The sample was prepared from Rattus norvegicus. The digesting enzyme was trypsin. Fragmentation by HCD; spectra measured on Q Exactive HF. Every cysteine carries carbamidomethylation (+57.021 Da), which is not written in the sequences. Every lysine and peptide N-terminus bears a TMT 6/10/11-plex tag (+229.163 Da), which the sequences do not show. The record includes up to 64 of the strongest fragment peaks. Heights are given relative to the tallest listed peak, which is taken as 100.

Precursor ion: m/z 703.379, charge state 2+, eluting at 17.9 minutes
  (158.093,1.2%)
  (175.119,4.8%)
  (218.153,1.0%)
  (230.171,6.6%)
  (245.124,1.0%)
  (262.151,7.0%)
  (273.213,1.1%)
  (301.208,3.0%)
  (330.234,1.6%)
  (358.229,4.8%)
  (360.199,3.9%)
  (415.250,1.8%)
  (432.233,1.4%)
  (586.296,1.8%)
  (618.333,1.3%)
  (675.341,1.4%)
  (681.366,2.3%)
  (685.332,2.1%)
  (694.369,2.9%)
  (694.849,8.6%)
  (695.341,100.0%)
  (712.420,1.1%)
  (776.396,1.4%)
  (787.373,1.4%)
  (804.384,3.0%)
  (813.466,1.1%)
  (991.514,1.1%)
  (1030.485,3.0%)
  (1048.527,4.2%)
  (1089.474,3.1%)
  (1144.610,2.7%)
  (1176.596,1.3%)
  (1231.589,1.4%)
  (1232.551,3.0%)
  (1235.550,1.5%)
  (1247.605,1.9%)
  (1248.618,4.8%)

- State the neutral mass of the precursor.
  Computed: 1404.743 Da. Method: (m/z − 1.00728) × 2.

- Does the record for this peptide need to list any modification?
  No.

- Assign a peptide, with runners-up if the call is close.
  QGPSLTTTESR
P(correct): 99%

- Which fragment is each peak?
  175.119 -> y1 +R, 262.151 -> y2 +S, 991.514 -> y9, 1048.527 -> y10 +G, 358.229 -> b1 +Q, 415.250 -> b2 +G, 712.420 -> b5 +PSL, 813.466 -> b6 +T, 1144.610 -> b9 +TTE, 158.093 -> y1-NH3, 245.124 -> y2-NH3, 330.234 -> a1, 694.369 -> p-H2O++, 230.171 -> tag ion